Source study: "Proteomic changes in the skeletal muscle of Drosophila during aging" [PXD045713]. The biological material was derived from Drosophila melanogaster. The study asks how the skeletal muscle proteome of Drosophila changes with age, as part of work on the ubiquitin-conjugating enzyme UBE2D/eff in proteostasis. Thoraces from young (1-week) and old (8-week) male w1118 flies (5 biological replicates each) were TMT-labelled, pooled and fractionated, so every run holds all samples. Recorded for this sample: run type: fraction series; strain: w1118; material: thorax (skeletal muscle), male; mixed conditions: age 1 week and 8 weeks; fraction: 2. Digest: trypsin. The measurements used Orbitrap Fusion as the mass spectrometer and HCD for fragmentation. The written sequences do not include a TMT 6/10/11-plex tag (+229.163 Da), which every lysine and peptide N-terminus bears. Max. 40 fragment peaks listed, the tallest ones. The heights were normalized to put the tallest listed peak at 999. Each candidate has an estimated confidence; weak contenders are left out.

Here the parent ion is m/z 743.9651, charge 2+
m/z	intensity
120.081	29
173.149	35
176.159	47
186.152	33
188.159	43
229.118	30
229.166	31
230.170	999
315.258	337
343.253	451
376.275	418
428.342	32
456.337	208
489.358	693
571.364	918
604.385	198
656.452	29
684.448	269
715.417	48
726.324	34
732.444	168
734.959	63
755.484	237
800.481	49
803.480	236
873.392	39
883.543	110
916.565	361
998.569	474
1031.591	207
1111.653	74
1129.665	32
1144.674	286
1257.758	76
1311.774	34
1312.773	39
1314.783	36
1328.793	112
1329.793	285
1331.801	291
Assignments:
229.118 int. LD
230.170 intact tag
315.258 a1
343.253 b1
376.275 y1
428.342 a2
456.337 b2
489.358 y2
571.364 b3
604.385 y3
656.452 a4
684.448 b4
715.417 y4-NH3
732.444 y4
734.959 parent-H2O²⁺
755.484 b5
803.480 y5
883.543 b6
916.565 y6
998.569 b7
1031.591 y7
1111.653 b8
1144.674 y8
Match: ILDLAQDLK
Est. probability: 0.99
Competing matches: none close
Modifications: only the fixed ones | Theoretical neutral mass: 1485.9172 Da | Precursor error: -1.1 ppm | Intensity explained: 85% | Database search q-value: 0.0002